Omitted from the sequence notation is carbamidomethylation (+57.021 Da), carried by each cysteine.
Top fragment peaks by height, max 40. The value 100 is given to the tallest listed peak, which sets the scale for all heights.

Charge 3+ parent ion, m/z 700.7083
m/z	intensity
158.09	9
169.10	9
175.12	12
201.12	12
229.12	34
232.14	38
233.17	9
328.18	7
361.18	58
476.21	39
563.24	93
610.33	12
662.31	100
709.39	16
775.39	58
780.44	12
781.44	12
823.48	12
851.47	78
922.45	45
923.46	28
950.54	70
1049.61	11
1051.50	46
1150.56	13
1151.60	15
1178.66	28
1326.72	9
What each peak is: y1 +R (175.12); y2 +G (232.14); y3 +E (361.18); y4 +D (476.21); y5 +S (563.24); y6 +V (662.31); y7 +L (775.39); y8 +F (922.45); y9 +E (1051.50); y10 +V (1150.56); b6 (610.33); b7 +V (709.39); b8 +A (780.44); b9 +A (851.47); b10 +V (950.54); b11 +V (1049.61); b12 +E (1178.66); y1-NH3 (158.09); a9 (823.48); int. PA (169.10); int. VE-CO (201.12); int. VE (229.12); int. VVE (328.18)
Assignment: LGRPADVAAVVEFLVSDEGR (near certain, 99%)
Modified residues: none
Chemical formula: C92H150N26O30
Theoretical neutral mass: 2099.1011 Da
Precursor error: +0.9 ppm
Explained intensity: 92%
Bond coverage: 14 of 19
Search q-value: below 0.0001
Residues the ladder does not order: L1-D6

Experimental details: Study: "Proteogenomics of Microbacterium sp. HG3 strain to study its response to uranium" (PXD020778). Taxonomy: Microbacterium sp. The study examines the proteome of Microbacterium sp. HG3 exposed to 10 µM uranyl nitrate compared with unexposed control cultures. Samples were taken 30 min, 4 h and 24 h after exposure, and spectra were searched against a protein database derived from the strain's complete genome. Experimental condition: strain: HG3. Proteins were cut into peptides with trypsin. The instrument used was Q Exactive HF.